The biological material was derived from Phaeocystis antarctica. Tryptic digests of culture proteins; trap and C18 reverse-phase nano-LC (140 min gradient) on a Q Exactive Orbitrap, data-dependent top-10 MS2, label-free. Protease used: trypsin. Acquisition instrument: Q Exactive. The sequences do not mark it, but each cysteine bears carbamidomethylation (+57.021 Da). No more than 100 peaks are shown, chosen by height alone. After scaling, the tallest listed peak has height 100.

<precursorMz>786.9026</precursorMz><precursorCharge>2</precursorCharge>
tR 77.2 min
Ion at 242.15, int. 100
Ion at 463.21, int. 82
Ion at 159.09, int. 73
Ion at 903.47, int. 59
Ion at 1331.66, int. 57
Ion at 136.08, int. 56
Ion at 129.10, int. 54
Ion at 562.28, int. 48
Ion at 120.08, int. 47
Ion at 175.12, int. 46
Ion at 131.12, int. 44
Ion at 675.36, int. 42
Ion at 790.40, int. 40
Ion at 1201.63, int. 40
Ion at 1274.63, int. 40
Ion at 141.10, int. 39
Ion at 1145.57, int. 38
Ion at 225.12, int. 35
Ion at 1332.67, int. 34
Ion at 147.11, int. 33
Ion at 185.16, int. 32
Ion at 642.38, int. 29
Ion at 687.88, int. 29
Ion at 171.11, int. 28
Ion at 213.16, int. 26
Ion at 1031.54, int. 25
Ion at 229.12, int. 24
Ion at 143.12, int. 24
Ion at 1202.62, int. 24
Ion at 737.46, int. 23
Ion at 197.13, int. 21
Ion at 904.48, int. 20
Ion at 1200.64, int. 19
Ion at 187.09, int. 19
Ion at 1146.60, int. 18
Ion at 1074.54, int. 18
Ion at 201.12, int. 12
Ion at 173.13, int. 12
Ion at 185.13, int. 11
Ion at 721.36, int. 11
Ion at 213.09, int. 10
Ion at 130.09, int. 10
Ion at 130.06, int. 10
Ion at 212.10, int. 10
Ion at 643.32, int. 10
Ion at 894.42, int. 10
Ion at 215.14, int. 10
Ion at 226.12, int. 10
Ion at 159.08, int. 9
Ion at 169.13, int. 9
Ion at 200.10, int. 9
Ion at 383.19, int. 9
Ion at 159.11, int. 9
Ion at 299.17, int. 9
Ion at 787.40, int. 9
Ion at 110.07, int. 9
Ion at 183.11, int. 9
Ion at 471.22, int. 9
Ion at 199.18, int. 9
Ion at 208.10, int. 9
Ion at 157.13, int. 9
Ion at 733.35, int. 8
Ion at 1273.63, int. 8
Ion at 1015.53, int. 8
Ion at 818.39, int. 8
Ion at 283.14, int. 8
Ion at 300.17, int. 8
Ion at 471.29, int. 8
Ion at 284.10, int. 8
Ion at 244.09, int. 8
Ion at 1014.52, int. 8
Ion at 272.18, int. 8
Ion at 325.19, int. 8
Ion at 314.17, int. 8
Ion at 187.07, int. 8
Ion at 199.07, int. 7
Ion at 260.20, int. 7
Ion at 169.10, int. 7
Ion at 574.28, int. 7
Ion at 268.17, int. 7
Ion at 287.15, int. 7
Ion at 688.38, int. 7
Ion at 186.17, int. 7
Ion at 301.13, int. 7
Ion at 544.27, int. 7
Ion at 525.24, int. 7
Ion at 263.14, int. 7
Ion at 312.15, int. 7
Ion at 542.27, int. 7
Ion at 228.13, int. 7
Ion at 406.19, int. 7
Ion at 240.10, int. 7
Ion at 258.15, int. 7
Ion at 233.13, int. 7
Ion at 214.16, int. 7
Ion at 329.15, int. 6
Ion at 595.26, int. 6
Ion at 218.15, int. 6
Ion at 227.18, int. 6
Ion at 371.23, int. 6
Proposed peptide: IQWNQLDLVGGSDK, firm
Molecular formula: C69H109N19O23; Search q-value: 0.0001; From protein: Ycf80 (ycf80, G9FIB4); Residues: 47-60; Measured neutral mass: 1571.791 Da; Order not shown by the fragments: I1-Q2, G11-D13
Identified fragments: 129.10 = y1-H2O+, 130.09 = y1-NH3+, 147.11 = y1+, 159.09 = immonium W, 214.16 = a2+, 225.12 = b2-NH3+, 242.15 = b2+, 406.19 = y4+, 463.21 = y5+, 471.22 = internal NQLD, 525.24 = b4-NH3+, 542.27 = b4+, 544.27 = y6-H2O+, 562.28 = y6+, 675.36 = y7+, 721.36 = y13-H2O++, 790.40 = y8+, 903.47 = y9+, 904.48 = y9+ iso1, 1014.52 = y10-NH3+, 1031.54 = y10+, 1145.57 = y11+, 1331.66 = y12+, 1332.67 = y12+ iso1